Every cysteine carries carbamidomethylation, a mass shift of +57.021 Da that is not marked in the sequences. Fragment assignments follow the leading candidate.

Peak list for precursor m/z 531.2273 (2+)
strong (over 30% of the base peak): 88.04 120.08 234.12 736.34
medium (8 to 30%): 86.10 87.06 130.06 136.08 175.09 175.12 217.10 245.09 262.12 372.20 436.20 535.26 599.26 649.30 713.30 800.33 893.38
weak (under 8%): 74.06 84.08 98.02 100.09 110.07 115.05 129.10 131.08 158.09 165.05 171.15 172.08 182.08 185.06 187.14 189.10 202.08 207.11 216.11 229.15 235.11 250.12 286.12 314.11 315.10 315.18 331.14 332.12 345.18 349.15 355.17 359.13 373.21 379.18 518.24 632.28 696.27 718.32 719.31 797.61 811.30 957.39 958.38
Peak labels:
- 234.12: a2
- 120.08: imm F
- 736.34: y7-64
- 217.10: FS-18 internal
- 262.12: b2
- 800.33: y7
- 436.20: y4
- 372.20: y4-64
- 649.30: y6-64
- 535.26: y5-64
- 87.06: a1
- 136.08: imm Y
- 245.09: b2-17
- 175.12: y1
- 599.26: y5
- 713.30: y6
- 331.14: b3-18
- 349.15: b3
- 332.12: b3-17
- 379.18: y3
- 315.18: y3-64
- 202.08: SN internal
- 696.27: y6-17
- 158.09: y1-17
- 235.11: FS internal
- 207.11: FS-28 internal
- 115.05: GG internal
Putative peptide: NFSNYGGM(+15.99)R (confidence 99%)
Modifications: oxidation on M8; Elemental formula: C44H64N14O15S; Precursor error: +0.4 ppm; Share of listed intensity explained: 73%; Cleavages seen: 6 of 8; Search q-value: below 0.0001; Measured neutral mass: 1060.440 Da

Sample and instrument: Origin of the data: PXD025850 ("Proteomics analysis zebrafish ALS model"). Taxon: Danio rerio. Recorded for this sample: material: whole larvae; time: 6 days post fertilization. enzyme=trypsin. Spectrometer: Q Exactive.